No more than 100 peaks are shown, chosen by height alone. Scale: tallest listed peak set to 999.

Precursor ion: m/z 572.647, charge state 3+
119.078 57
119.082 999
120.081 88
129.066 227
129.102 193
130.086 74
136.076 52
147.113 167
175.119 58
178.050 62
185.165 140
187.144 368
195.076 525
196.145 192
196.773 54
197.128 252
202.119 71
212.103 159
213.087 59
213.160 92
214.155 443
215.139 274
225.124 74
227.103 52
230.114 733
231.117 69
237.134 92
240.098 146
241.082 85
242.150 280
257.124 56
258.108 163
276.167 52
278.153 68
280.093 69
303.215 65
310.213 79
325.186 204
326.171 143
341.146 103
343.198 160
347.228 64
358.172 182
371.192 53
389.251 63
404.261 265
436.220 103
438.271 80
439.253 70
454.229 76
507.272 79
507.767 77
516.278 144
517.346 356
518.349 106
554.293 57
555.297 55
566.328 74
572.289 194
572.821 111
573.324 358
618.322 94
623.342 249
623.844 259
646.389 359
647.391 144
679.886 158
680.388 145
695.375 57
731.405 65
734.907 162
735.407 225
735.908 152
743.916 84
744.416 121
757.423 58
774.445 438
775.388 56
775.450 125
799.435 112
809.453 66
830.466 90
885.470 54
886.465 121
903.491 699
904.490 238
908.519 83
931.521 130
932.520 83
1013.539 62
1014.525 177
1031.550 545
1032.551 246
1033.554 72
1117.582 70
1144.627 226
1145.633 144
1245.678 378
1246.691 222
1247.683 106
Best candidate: TQQITLQEQEITRK
Confidence: 0.99
Runners-up: none found
Modified residues: none | Molecular formula: C72H126N22O26 | Calculated mass: 1714.9214 Da | Explained intensity: 68% | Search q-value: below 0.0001 | Neutral mass: 1714.919 Da | Order not shown by the fragments: T1-Q2
Fragment matches:
- y1-18, 129.102
- y1-17, 130.086
- y1, 147.113
- internal-IT-28, 187.144
- internal-IT-18, 197.128
- a2, 202.119
- b2-18, 212.103
- b2-17, 213.087
- internal-QI-28, 214.155
- internal-IT, 215.139
- b2, 230.114
- b2 isotope, 231.117
- internal-QE-18, 240.098
- internal-QI, 242.150
- internal-QQ, 257.124
- internal-QE, 258.108
- y2, 303.215
- internal-QIT-18, 325.186
- b3-17, 341.146
- internal-QIT, 343.198
- b3, 358.172
- internal-LQE, 371.192
- y3, 404.261
- b4-17, 454.229
- y8-18^2+, 507.272
- y8-17^2+, 507.767
- y8^2+, 516.278
- y4, 517.346
- y4 isotope, 518.349
- b5-18, 554.293
- y10^2+, 623.342
- y10^2+ isotope, 623.844
- y5, 646.389
- y5 isotope, 647.391
- y11^2+, 679.886
- y11^2+ isotope, 680.388
- y12-18^2+, 734.907
- y12-17^2+, 735.407
- y12-17^2+ isotope, 735.908
- y12^2+, 743.916
- y12^2+ isotope, 744.416
- y6-17, 757.423
- y6, 774.445
- y6 isotope, 775.450
- y13-17^2+, 799.435
- y7-17, 886.465
- y7, 903.491
- y7 isotope, 904.490
- y8-18, 1013.539
- y8-17, 1014.525
- y8, 1031.550
- y8 isotope, 1032.551
- y8 2nd isotope, 1033.554
- y9, 1144.627
- y9 isotope, 1145.633
- y10, 1245.678
- y10 isotope, 1246.691

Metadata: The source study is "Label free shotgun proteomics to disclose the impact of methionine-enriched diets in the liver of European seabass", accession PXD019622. The biological material was derived from Dicentrarchus labrax. The protease here was trypsin. The mass spectrometer used for acquisition was Q Exactive.